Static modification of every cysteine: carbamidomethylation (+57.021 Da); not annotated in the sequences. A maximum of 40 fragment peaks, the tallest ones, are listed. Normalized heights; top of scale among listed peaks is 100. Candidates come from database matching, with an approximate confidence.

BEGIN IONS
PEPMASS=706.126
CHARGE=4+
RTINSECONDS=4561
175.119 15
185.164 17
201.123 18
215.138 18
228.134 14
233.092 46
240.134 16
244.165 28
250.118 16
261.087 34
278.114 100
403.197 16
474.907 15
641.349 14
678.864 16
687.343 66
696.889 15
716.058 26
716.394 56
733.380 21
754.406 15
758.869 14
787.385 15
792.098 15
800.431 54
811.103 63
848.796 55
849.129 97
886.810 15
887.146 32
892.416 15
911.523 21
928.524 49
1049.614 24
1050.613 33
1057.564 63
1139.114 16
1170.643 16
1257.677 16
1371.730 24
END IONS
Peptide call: YNLGLDLRTAAYVNSIEKIFTTYR [0.99]
Modifications: none; Molecular formula: C129H201N33O38; Monoisotopic mass: 2820.4810 Da; Intensity explained: 70%; Bonds covered: 14 of 23; Source protein: Glutamate dehydrogenase, mitochondrial (Gdh, P54385); Taxon: Drosophila melanogaster; Neutral mass: 2820.475 Da
Peaks accounted for:
278.114 → b2
849.129 → y22^3 iso1
687.343 → y5
811.103 → y21^3
1057.564 → y8
716.394 → y18^3 iso1
848.796 → y22^3
800.431 → y6
928.524 → y7
261.087 → b2-NH3
887.146 → y23^3 iso1
716.058 → y18^3
1371.730 → y11
201.123 → internal-SI
1170.643 → y9
250.118 → a2
1257.677 → y10
886.810 → y23^3
792.098 → y20^3
175.119 → y1
754.406 → y19^3
228.134 → internal-NL

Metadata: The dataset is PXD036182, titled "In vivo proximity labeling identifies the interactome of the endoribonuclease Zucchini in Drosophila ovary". Sample organism: Drosophila melanogaster. Sample details: material: ovary; extract: streptavidin-enriched biotinylated peptides. The peptides result from digestion with trypsin. Instrument and fragmentation method: Orbitrap Eclipse, HCD.